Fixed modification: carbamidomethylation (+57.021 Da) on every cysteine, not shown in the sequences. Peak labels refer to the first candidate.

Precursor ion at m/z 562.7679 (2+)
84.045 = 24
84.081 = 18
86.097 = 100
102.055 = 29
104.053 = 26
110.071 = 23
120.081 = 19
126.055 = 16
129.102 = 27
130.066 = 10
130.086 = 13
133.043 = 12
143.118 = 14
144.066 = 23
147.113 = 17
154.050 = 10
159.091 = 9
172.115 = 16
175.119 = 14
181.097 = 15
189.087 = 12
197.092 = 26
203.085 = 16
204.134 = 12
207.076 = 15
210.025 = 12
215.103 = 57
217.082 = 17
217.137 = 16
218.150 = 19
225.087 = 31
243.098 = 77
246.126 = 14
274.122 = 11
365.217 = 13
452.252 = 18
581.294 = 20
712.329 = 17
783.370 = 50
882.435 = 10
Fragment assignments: 84.045 imm(E-18); 84.081 imm(K-17); 102.055 imm(E); 104.053 imm(M); 120.081 imm(F); 129.102 y1-18; 130.086 y1-17; 144.066 a1; 147.113 y1; 189.087 internal ES-28; 203.085 internal AM; 215.103 a2; 217.082 internal ES; 218.150 y2; 225.087 b2-18; 243.098 b2; 365.217 y3; 452.252 y4; 581.294 y5; 712.329 y6; 783.370 y7; 882.435 y8
Rank 1: [Acetyl]-EAVAMESFAK (prob. 0.80)
Measured neutral mass: 1123.521 Da

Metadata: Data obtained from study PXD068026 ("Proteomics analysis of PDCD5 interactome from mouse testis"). This one is from Mus musculus. Sample details: material: testis; genotype: wild type; extract: PDCD5 immunoprecipitate. The proteins had been digested by trypsin. These spectra were measured on Q Exactive Plus. Fragment m/z values are singly charged equivalents where a charge could be assigned, and as recorded otherwise.